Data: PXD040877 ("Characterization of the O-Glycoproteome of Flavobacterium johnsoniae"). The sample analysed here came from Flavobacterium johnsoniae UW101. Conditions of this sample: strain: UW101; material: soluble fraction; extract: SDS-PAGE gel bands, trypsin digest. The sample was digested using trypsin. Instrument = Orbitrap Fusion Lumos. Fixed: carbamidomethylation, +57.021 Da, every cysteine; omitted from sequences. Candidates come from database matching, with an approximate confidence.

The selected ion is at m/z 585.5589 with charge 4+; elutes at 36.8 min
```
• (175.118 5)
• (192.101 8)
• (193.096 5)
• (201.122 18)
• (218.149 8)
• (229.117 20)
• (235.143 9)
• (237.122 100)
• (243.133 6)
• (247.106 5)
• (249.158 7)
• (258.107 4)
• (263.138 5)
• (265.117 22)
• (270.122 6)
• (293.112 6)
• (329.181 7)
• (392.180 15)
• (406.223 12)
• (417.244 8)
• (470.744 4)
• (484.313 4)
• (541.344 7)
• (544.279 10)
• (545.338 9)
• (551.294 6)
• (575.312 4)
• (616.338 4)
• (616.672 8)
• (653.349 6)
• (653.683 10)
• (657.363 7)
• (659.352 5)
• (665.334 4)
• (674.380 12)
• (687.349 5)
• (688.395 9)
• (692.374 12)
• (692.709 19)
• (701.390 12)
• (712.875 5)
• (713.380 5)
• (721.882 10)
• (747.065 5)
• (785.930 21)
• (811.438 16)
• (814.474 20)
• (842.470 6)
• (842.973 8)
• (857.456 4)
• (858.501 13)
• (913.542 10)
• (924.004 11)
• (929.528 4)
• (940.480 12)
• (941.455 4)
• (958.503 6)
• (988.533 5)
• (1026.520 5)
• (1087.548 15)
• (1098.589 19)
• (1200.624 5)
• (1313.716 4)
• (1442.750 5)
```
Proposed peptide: TYVEYIKELIFEHEKAQAK, probability 0.99
Mods: none
Calculated monoisotopic mass: 2338.2209 Da
From protein: PAS/PAC sensor protein (Fjoh_2525, A5FGW8)
Taxon: Flavobacterium johnsoniae
Order not fixed by the main ion series: T1-Y2, A16-Q17, A18-K19
Peak annotations: 201.122 -> y2-17 | 218.149 -> y2 | 229.117 -> VE internal | 235.143 -> YV-28 internal | 237.122 -> a2 | 243.133 -> EL internal | 247.106 -> b2-18 | 263.138 -> YV internal | 265.117 -> b2 | 293.112 -> EY internal | 329.181 -> y3-17 | 392.180 -> YVE internal | 406.223 -> y7^2 | 417.244 -> y4 | 470.744 -> y8^2 | 484.313 -> IKEL internal | 544.279 -> y9^2 | 545.338 -> y5 | 616.338 -> y15^3 | 616.672 -> y15^3 13C | 657.363 -> y11^2 | 659.352 -> y16^3 | 674.380 -> y6 | 692.374 -> y17^3 | 692.709 -> y17^3 13C | 712.875 -> y12-18^2 | 713.380 -> y12-18^2 13C | 721.882 -> y12^2 | 785.930 -> y13^2 | 811.438 -> y7 | 842.470 -> y14^2 | 842.973 -> y14^2 13C | 924.004 -> y15^2 | 940.480 -> y8 | 1087.548 -> y9 | 1200.624 -> y10 | 1313.716 -> y11 | 1442.750 -> y12